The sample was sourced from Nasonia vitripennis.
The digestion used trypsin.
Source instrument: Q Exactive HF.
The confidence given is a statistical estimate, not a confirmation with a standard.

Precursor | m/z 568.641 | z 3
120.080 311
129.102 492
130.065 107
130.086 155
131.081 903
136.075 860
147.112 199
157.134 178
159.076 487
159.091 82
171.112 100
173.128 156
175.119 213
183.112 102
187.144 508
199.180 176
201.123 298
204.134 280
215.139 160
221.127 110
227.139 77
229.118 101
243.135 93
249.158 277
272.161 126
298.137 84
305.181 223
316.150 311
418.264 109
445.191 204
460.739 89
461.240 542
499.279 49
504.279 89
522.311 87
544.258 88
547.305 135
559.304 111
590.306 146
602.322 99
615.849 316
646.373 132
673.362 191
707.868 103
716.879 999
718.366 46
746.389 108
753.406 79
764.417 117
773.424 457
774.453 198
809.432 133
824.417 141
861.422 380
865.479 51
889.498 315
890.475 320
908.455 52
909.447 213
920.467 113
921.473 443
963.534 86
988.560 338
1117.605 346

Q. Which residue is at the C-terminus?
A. That is lysine (K).

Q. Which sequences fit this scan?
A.
  SAISDIEVDKVELTGK 99%

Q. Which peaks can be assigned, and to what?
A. y(1)-H2O (129.102); y(1)-NH3 (130.086); a(2) (131.081); y(1) (147.112); b(2) (159.076); internal-LT-CO (187.144); y(4)-NH3++ (201.123); y(2) (204.134); internal-LT (215.139); internal-DI (229.118); internal-IE (243.135); b(3) (272.161); internal-ISD-H2O (298.137); y(3) (305.181); internal-ISD (316.150); y(4) (418.264); internal-SDIE (445.191); y(5) (547.305); y(10)++ (559.304); y(11)++ (615.849); y(6) (646.373); y(12)++ (673.362); y(13)-H2O++ (707.868); y(13)++ (716.879); y(14)-H2O++ (764.417); y(14)++ (773.424); y(8) (889.498); y(9) (988.560); y(10) (1117.605)

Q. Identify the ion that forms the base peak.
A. The annotation at m/z 716.879 is y(13)++, which stands for the last 13 residues (SDIEVDKVELTGK), charge 2+.